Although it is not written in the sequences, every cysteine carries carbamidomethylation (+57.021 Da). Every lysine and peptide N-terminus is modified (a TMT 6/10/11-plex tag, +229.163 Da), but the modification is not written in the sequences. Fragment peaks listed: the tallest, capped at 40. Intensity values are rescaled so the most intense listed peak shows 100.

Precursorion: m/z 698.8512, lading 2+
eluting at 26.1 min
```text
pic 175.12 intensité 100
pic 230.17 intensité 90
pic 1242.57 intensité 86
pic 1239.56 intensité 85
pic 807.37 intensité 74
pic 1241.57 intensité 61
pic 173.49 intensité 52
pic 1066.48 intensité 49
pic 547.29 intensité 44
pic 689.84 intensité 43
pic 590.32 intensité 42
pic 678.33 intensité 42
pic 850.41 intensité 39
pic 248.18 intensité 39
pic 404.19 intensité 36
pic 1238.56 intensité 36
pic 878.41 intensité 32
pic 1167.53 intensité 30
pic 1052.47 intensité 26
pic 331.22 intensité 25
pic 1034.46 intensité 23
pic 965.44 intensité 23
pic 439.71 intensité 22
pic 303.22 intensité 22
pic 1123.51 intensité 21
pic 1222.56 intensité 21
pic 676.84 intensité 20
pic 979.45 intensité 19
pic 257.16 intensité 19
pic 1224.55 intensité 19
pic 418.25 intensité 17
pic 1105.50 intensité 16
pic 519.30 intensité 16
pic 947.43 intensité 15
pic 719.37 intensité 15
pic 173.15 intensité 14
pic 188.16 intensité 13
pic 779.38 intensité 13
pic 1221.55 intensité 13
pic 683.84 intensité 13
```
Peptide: TSEMEASSAVR - very high
Modified residues: only the fixed ones | Chemical formula: C53[13C]4H98N15[15N]O22S | Error: +0.8 ppm | Explained intensity: 59% | Measured neutral mass: 1395.688 Da | Order taken from the database: none
Fragment annotation:
175.12,y1+
230.17,cleaved tag
257.16,y2-NH3+
303.22,a1+
331.22,b1+
418.25,b2+
547.29,b3+
590.32,y6+
678.33,b4+
689.84,prec-H2O++
719.37,y7+
779.38,a5+
807.37,b5+
850.41,y8+
878.41,b6+
947.43,b7-H2O+
965.44,b7+
979.45,y9+
1034.46,b8-H2O+
1052.47,b8+
1066.48,y10+
1105.50,b9-H2O+
1123.51,b9+

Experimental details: Taxon: Sus scrofa domesticus. Sample details: strain: Large White; material: myocardial tissue. Protease used: trypsin. Fragmentation was carried out by HCD, with Orbitrap Fusion as the instrument.